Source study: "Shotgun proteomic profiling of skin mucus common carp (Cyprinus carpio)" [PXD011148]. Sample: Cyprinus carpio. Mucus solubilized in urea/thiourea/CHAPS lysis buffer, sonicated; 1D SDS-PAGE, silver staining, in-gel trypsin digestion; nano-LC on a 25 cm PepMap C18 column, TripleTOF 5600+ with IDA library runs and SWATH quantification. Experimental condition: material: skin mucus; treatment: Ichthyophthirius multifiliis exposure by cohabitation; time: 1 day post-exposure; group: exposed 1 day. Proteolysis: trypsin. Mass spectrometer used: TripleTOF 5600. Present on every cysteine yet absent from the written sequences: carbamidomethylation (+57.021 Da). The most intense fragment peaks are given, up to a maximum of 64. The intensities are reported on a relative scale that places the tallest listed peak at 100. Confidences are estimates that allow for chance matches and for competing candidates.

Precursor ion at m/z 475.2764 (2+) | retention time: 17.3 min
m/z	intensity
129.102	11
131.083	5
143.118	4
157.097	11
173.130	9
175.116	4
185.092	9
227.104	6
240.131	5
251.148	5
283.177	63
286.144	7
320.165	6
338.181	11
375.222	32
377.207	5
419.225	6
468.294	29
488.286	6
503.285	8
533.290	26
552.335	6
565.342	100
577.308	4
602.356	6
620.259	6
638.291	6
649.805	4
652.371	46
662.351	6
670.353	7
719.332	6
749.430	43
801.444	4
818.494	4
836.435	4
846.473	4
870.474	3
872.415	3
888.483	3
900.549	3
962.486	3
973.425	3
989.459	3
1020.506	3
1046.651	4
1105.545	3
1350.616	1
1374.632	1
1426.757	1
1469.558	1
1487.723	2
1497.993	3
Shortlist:
#1 LSPSPPPVR	confident
Modifications: none
Chemical formula: C43H72N12O12
Monoisotopic mass: 948.5393 Da
Precursor error: -1.1 ppm
Bond coverage: 5 of 8
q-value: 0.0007
Identified fragments: 157.10 [internal SP-CO]; 173.13 [a2]; 175.12 [y1]; 185.09 [internal SP]; 283.18 [y5++]; 375.22 [y7++]; 468.29 [y4]; 565.34 [y5]; 652.37 [y6]; 749.43 [y7]